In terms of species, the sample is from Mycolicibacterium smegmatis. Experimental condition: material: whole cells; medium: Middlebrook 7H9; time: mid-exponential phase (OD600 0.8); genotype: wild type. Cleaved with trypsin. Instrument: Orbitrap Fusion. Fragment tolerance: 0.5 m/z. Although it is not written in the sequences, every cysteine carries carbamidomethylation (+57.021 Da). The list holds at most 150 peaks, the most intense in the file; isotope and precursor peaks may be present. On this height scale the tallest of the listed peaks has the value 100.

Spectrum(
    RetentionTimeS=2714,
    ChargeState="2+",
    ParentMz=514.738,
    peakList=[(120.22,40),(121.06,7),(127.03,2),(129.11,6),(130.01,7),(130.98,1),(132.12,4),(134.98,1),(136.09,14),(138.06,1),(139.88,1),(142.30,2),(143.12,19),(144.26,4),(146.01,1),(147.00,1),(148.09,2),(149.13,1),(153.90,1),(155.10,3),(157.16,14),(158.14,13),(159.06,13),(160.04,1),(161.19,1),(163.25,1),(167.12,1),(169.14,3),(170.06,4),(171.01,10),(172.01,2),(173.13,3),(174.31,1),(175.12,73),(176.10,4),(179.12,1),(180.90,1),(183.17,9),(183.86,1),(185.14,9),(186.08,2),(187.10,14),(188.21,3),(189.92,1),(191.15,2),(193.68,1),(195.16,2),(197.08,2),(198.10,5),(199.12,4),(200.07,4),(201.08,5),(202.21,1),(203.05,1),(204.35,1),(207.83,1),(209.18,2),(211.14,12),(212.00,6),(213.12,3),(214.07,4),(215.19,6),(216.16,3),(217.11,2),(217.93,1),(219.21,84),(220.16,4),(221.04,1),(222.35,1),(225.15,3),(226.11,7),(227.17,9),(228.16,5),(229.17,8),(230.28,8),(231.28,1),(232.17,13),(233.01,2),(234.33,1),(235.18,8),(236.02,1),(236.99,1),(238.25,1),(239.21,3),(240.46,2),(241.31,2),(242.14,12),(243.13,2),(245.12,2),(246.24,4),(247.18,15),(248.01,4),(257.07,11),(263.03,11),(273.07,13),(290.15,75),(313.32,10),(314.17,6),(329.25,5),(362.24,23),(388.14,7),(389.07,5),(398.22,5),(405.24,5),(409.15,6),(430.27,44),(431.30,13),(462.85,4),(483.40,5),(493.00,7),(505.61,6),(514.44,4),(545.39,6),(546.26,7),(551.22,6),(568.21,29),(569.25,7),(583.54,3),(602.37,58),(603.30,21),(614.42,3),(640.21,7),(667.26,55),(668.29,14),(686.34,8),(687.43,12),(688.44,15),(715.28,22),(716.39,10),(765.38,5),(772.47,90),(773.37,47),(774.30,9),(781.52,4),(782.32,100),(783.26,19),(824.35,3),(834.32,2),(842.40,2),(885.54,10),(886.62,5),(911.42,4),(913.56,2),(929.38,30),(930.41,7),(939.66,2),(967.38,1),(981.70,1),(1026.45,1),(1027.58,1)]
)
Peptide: VFDVYDDR
Assignment confidence: 99%
Modifications: none
Elemental formula: C46H65N11O16
Theoretical neutral mass: 1027.4611 Da
Intensity explained: 44%
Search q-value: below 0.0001
Measured neutral mass: 1027.461 Da
Stretches of unproven order: none
Ion assignments: imm(F) 120.22; imm(Y) 136.09; y1-H2O+ 157.16; y1+ 175.12; a2+ 219.21; b2-H2O+ 229.17; b2+ 247.18; y2-NH3+ 273.07; y2+ 290.15; b3+ 362.24; y3-NH3+ 388.14; y3+ 405.24; y4-NH3+ 551.22; y4+ 568.21; y4+ isotope 569.25; y5+ 667.26; y5+ isotope 668.29; y6-NH3+ 765.38; y6+ 782.32; y6+ isotope 783.26; y7-H2O+ 911.42; y7+ 929.38; y7+ isotope 930.41